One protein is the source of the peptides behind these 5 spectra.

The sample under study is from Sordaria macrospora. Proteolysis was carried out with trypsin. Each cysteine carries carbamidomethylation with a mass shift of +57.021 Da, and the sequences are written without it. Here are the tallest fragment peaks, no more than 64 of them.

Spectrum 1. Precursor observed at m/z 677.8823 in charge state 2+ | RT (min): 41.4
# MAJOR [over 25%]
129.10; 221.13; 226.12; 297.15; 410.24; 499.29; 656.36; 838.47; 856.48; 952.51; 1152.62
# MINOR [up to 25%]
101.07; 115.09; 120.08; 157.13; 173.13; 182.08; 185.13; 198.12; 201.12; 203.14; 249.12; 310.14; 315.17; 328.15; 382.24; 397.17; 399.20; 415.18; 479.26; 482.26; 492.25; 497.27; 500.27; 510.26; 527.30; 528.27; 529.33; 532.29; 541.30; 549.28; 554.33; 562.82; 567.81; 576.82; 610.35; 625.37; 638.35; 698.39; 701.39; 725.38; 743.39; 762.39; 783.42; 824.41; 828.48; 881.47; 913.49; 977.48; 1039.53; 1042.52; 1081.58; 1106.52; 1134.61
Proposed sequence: TVKPTESIPQAIA
How sure: 99%
Marked peaks: {"856.48": "b8", "297.15": "internal-PQA", "226.12": "internal-PQ", "656.36": "b6", "499.29": "y5", "1152.62": "b11", "410.24": "internal-IPQA", "838.47": "b8-18", "203.14": "y2", "173.13": "a2", "638.35": "b6-18", "528.27": "internal-PTESI", "185.13": "y2-18", "576.82": "b11^2", "1134.61": "b11-18", "743.39": "b7", "198.12": "internal-PQ-28", "415.18": "internal-PTES", "328.15": "internal-PTE", "567.81": "b11-18^2", "201.12": "b2", "1081.58": "b10", "828.48": "a8", "725.38": "b7-18", "482.26": "y5-17", "101.07": "imm. Q", "310.14": "internal-PTE-18", "541.30": "b10^2", "532.29": "b10-18^2"}

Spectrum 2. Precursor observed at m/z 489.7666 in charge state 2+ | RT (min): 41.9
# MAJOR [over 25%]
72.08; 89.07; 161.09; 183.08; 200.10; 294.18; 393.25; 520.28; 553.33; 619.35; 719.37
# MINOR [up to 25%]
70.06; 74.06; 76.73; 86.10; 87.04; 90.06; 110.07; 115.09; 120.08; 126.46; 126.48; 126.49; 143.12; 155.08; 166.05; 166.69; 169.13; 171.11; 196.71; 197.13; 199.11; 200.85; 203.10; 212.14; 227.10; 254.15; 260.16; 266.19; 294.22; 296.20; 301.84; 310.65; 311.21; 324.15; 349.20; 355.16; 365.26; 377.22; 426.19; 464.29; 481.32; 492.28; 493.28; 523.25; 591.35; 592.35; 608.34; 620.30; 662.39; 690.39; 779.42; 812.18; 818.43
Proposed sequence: AQPEPPVVAA
How sure: 99%
Marked peaks: {"72.08": "imm. V", "161.09": "y2", "200.10": "b2", "553.33": "y6", "393.25": "internal-PPVV", "294.18": "internal-PPV", "183.08": "b2-17", "719.37": "b7", "619.35": "internal-PEPPVV", "520.28": "internal-PEPPV", "171.11": "internal-VA", "464.29": "internal-PPVVA", "227.10": "internal-PE", "70.06": "imm. P", "324.15": "internal-PEP", "523.25": "b5", "818.43": "b8", "90.06": "y1", "260.16": "y3", "143.12": "internal-VA-28", "426.19": "b4", "197.13": "internal-PV", "620.30": "b6", "779.42": "y8", "296.20": "internal-PVV", "169.13": "internal-PV-28", "199.11": "internal-PE-28", "355.16": "internal-QPE"}

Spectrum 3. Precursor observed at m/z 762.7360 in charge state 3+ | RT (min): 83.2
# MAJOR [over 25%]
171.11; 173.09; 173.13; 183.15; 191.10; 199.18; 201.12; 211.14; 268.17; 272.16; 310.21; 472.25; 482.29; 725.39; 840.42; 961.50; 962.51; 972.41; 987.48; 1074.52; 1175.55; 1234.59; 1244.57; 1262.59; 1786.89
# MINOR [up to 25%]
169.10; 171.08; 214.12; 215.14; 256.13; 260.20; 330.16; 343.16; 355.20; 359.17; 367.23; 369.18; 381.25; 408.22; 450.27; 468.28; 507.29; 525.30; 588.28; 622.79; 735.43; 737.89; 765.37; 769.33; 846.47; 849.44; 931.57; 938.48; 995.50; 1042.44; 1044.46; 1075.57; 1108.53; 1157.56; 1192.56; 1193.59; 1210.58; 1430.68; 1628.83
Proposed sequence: SDRIPGVDFSTSPAVVSAPIVAT
How sure: 99%
Marked peaks: {"840.42": "b8", "1262.59": "b12", "173.09": "y2-18", "1244.57": "b12-18", "191.10": "y2", "1074.52": "b10", "268.17": "internal-IPG", "472.25": "b4", "987.48": "b9", "725.39": "b7", "310.21": "internal-PIV", "1786.89": "b18", "272.16": "y3-18", "1175.55": "b11", "482.29": "y5-18", "1157.56": "b11-18", "525.30": "internal-PAVVSA", "369.18": "internal-PGVD", "367.23": "internal-IPGV", "1075.57": "b22-17^2", "381.25": "internal-APIV", "256.13": "internal-SPA", "1628.83": "b16", "1430.68": "b14", "622.79": "b12-18^2", "849.44": "b17-18^2", "765.37": "b15^2", "359.17": "b3", "355.20": "internal-SPAV", "588.28": "b11^2"}

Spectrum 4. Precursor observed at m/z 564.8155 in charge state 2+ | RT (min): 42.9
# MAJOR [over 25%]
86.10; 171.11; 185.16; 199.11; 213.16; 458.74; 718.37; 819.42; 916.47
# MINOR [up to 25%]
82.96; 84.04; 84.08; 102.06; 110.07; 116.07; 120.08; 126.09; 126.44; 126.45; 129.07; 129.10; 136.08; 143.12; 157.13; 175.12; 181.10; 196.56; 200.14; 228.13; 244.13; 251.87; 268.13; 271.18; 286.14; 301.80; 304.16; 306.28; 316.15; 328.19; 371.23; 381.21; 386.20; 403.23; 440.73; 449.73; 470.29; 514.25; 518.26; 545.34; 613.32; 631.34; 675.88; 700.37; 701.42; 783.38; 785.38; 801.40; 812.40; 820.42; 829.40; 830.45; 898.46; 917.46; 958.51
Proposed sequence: VLPTSLDVER
How sure: 99%
Marked peaks: {"718.37": "y6", "916.47": "y8", "819.42": "y7", "185.16": "a2", "458.74": "y8^2", "86.10": "imm. L/I", "171.11": "internal-PT-28", "199.11": "internal-PT", "213.16": "b2", "518.26": "y4", "403.23": "y3", "631.34": "y5", "175.12": "y1", "268.13": "internal-PTS-18", "181.10": "internal-PT-18", "898.46": "y8-18", "514.25": "internal-PTSLD", "449.73": "y8-18^2", "700.37": "y6-18", "286.14": "internal-PTS", "613.32": "internal-PTSLDV", "304.16": "y2", "386.20": "y3-17", "102.06": "imm. E", "316.15": "internal-SLD", "84.04": "imm. E-18"}

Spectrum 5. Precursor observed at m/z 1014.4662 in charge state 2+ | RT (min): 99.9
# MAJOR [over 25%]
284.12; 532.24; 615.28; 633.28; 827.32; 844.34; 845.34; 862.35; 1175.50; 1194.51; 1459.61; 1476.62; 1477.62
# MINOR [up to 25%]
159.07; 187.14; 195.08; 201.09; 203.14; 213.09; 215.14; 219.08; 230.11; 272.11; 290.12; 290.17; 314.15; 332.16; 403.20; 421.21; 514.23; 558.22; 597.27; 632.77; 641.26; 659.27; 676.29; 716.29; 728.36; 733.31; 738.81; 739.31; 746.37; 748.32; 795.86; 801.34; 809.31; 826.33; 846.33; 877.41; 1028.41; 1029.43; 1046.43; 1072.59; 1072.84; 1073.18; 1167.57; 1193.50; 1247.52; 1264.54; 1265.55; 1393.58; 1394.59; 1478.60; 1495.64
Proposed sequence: TQGSSNTGEPSFAETIMSAL
How sure: 98%
Marked peaks: {"862.35": "b9", "1477.62": "b15-18 iso1", "633.28": "internal-PSFAET", "1476.62": "b15-18", "532.24": "internal-PSFAE", "1175.50": "b12-18", "844.34": "b9-18", "284.12": "internal-GEP", "1194.51": "b12 iso1", "1193.50": "b12", "272.11": "internal-MSA-18", "159.07": "internal-TG", "403.20": "y4-18", "421.21": "y4", "203.14": "y2", "314.15": "internal-PSF-18", "230.11": "b2", "676.29": "b7", "746.37": "y7-18", "290.17": "y3", "213.09": "b2-17", "1046.43": "b11", "1393.58": "b14", "219.08": "internal-MS", "1247.52": "b13-17", "332.16": "internal-PSF", "201.09": "internal-AE", "558.22": "b6-17", "1028.41": "b11-18", "215.14": "internal-TI", "1264.54": "b13", "187.14": "internal-TI-28", "290.12": "internal-MSA", "733.31": "b8", "659.27": "b7-17"}

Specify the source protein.
Uncharacterized protein (SMACR_06292, A0A8S8ZWH9).

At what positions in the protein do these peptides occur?
TQGSSNTGEPSFAETIMSAL (8-27), SDRIPGVDFSTSPAVVSAPIVAT (113-135), VLPTSLDVER (502-511), AQPEPPVVAA (569-578), TVKPTESIPQAIA (617-629).

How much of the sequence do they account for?
Sequence coverage: 76/807 residues, 9%.